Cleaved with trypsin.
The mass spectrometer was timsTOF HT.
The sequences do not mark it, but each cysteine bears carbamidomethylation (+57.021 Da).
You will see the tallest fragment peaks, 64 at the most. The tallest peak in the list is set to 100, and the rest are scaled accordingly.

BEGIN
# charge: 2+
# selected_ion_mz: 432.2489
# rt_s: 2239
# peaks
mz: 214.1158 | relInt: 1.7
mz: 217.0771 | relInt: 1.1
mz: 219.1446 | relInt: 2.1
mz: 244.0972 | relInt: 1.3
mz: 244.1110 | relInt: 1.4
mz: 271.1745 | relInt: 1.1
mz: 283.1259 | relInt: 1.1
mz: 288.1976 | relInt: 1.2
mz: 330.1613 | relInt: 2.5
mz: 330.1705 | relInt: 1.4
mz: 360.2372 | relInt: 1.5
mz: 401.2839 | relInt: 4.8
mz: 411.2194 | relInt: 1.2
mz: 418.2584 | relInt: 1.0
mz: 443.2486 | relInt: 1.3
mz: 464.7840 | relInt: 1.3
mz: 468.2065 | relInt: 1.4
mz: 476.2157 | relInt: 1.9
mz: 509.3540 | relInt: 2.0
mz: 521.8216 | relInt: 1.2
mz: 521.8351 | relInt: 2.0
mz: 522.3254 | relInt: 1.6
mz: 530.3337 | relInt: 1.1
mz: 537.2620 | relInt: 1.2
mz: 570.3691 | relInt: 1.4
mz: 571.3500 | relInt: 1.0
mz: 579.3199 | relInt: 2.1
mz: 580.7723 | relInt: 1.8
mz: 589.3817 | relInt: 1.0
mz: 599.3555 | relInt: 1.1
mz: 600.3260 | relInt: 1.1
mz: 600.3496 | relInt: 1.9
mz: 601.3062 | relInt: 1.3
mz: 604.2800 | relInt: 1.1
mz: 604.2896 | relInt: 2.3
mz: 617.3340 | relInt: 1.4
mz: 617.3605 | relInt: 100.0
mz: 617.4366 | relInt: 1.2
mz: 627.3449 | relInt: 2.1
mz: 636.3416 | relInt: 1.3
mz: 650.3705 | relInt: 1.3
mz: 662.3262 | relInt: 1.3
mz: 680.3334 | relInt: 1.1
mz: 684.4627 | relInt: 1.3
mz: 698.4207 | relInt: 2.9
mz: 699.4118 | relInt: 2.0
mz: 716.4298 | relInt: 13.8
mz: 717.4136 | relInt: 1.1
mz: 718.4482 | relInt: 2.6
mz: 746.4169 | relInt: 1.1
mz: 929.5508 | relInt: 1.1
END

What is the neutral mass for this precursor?
By the relation M = (m/z − 1.00728) × 2, M is 862.483 Da.

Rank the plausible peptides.
FVSELIR
Est. probability: 99%

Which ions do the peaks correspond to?
271.1745: y2-NH3; 288.1976: y2; 401.2839: y3; 443.2486: internal-SELI; 530.3337: y4; 599.3555: y5-H2O; 600.3260: y5-NH3; 617.3605: y5; 698.4207: y6-H2O; 699.4118: y6-NH3; 716.4298: y6

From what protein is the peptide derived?
Uncharacterized protein (NEF87_003779, A0ABY6HY67), residues 158 to 164.

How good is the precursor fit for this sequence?
The m/z calculates to 432.2529, so the error is -9.3 ppm.